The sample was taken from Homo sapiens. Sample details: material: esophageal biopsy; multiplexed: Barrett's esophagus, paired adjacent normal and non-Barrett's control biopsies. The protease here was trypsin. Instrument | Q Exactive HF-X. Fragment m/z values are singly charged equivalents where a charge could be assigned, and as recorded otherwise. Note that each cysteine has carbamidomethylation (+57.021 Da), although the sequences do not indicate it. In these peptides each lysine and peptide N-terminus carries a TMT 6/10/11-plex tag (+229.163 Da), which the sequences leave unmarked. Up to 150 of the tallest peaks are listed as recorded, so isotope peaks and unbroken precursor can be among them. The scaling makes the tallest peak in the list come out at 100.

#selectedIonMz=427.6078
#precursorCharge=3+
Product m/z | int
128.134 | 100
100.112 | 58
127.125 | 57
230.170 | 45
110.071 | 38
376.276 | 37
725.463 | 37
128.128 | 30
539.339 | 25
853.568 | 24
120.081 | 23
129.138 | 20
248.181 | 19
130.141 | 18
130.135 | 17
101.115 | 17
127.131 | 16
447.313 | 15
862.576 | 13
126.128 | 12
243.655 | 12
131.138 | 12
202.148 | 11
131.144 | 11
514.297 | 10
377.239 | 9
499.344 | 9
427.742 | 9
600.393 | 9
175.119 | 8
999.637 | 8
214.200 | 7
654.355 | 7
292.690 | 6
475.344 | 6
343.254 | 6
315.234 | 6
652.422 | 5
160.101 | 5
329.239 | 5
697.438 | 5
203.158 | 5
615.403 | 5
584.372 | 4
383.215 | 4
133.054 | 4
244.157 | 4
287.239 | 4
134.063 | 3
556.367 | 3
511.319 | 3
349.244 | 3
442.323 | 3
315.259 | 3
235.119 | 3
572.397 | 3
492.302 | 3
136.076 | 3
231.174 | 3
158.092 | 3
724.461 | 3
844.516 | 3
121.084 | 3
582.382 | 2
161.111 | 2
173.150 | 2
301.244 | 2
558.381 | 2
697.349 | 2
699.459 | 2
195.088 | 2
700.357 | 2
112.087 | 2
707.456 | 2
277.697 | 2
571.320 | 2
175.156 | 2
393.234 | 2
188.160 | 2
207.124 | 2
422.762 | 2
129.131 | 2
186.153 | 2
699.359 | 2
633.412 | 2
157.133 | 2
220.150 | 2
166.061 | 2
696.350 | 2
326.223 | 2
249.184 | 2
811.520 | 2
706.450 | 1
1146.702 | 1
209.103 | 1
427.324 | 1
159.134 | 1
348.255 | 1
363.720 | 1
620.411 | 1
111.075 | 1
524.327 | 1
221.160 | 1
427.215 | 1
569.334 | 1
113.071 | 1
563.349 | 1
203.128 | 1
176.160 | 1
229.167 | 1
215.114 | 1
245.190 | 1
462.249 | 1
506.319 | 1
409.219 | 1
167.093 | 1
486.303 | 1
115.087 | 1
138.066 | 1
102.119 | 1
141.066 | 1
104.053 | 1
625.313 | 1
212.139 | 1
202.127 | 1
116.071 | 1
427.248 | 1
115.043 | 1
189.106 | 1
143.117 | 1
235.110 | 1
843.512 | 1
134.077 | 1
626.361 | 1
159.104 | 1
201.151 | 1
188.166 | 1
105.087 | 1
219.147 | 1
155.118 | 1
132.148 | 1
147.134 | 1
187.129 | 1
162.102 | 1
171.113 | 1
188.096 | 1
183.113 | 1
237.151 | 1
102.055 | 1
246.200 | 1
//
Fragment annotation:
110.071,imm(H)
111.075,imm(H)+i
126.128,reporter ion
127.125,reporter ion
127.131,reporter ion
128.128,reporter ion
128.134,reporter ion
129.131,reporter ion
129.138,reporter ion
130.135,reporter ion
130.141,reporter ion
131.138,reporter ion
131.144,reporter ion
132.148,reporter ion+i
230.170,cleaved tag
231.174,cleaved tag+i
292.690,y3(2+)
301.244,a1
329.239,b1
376.276,y1
442.323,b2
447.313,y2
499.344,b3
572.397,a4
582.382,b4-H2O
584.372,y3
600.393,b4
697.438,b5
Match: VIGTPHAK (confidence 99%)
Mass error: -0.2 ppm | Intensity explained: 50% | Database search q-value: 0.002 | From protein: Nucleolus and neural progenitor protein (NEPRO, Q6NW34) | Protein positions: 348-355 | Taxon: Homo sapiens | Neutral mass: 1279.802 Da